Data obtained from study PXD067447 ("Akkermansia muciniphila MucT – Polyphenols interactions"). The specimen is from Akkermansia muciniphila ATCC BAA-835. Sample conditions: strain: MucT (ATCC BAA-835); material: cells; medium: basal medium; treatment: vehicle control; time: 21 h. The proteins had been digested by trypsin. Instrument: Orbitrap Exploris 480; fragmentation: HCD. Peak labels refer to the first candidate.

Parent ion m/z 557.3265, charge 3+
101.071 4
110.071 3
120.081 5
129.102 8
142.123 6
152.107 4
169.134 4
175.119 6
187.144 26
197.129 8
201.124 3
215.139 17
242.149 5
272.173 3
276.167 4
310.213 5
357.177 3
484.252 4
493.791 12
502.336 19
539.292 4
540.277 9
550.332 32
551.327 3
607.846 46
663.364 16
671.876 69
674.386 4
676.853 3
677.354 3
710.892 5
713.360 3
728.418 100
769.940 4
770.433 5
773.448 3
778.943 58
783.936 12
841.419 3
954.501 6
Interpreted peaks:
* 101.071 = imm(Q)
* 175.119 = y1
* 187.144 = a2
* 197.129 = b2-18
* 215.139 = b2
* 242.149 = int. LQ
* 276.167 = y2
* 310.213 = b3-18
* 357.177 = int. LQD
* 493.791 = y9^2
* 502.336 = y4
* 550.332 = y10^2
* 551.327 = p-18^3
* 607.846 = y11^2
* 663.364 = y12-17^2
* 671.876 = y12^2
* 674.386 = y6
* 728.418 = y13^2
* 769.940 = y14-18^2
* 770.433 = y14-17^2
* 773.448 = y7
* 778.943 = y14^2
Possible peptides:
- LTLQDLGRVGDLLTR	almost certain, 99%
Modifications: none
Molecular formula: C72H128N22O23
Precursor mass error: +3.2 ppm
Intensity explained: 84%
Bond coverage: 11 of 14
Protein match: Magnesium transport protein CorA (Amuc_1204, B2URE4)
Location: 184-198
Protein's organism: Akkermansia muciniphila
Measured neutral mass: 1668.958 Da